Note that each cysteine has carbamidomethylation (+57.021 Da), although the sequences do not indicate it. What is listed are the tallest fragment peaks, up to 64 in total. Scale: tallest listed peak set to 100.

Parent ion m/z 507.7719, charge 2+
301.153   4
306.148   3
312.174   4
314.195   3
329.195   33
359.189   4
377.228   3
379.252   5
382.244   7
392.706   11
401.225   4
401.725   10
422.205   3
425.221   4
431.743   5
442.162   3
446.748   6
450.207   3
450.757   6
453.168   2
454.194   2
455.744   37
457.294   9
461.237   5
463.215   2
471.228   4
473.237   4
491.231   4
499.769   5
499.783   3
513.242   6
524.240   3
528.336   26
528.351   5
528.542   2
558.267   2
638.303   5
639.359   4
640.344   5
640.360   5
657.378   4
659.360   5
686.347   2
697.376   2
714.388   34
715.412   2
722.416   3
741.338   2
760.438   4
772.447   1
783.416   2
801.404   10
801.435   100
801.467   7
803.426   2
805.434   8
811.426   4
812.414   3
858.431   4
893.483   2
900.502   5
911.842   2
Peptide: NVSGEAKPGR
How sure: 99%
Alternatives: none found
Elemental formula: C41H71N15O15
Share of listed intensity explained: 55%
Backbone bonds with an ion: 7 of 9
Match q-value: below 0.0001
Observed mass: 1013.529 Da
Order not fixed by the main ion series: P8-R10
Peak labels: y3 = 329.195; y4 = 457.294; y5 = 528.336; y6 = 657.378; y7 = 714.388; y8 = 801.435; y8 2+ = 401.225; y9 = 900.502; y9 2+ = 450.757; b3 = 301.153; b6 = 558.267; b7 = 686.347; y3-NH3 = 312.174; y6-H2O = 639.359; y6-NH3 = 640.344; y7-NH3 = 697.376; y8-H2O = 783.416; y8-NH3 2+ = 392.706

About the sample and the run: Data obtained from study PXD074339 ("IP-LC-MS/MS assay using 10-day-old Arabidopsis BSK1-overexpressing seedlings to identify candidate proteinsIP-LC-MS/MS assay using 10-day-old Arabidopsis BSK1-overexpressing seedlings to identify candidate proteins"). This one is from Arabidopsis thaliana. Sample conditions: material: seedlings; time: 10 days; extract: anti-GFP immunoprecipitation. Protease: trypsin. Fragmentation was carried out by CID, with timsTOF Pro as the instrument.